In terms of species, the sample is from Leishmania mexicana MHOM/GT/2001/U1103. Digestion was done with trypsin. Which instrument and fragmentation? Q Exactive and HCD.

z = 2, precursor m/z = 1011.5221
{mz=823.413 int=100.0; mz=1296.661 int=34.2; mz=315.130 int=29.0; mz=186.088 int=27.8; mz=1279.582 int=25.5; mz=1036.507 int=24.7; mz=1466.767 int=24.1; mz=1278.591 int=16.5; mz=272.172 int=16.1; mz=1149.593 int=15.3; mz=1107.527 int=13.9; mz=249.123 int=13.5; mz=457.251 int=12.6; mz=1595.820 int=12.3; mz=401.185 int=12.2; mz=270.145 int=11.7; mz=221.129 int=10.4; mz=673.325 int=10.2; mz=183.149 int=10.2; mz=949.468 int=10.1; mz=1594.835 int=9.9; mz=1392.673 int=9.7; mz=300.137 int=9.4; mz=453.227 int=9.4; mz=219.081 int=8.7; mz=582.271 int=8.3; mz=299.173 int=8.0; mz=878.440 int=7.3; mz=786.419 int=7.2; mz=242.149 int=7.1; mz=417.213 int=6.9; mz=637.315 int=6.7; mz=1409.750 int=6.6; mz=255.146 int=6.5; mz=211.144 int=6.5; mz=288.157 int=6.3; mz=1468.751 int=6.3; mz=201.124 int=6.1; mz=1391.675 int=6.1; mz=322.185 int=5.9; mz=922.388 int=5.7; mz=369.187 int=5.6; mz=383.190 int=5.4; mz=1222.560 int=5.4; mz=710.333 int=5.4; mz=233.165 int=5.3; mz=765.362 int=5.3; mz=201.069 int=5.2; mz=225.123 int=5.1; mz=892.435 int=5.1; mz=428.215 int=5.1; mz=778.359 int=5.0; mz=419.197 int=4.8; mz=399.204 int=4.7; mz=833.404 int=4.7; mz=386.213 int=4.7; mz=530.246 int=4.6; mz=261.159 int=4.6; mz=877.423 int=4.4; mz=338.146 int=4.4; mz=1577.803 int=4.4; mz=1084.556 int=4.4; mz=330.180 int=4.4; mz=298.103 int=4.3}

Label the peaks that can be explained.
272.172 [y2], 386.213 [y3], 457.251 [y4], 673.325 [y6], 786.419 [y7], 949.468 [y8], 1036.507 [y9], 1149.593 [y10], 1296.661 [y11], 1409.750 [y12], 1466.767 [y13], 1594.835 [y14], 186.088 [b2], 315.130 [b3], 428.215 [b4], 255.146 [y2-NH3], 369.187 [y3-NH3], 1577.803 [y14-NH3], 298.103 [b3-NH3], 299.173 [LQG internal]

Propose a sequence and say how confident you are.
NAELQGIFLSYLSEANPR
P(correct): 0.99

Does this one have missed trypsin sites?
None.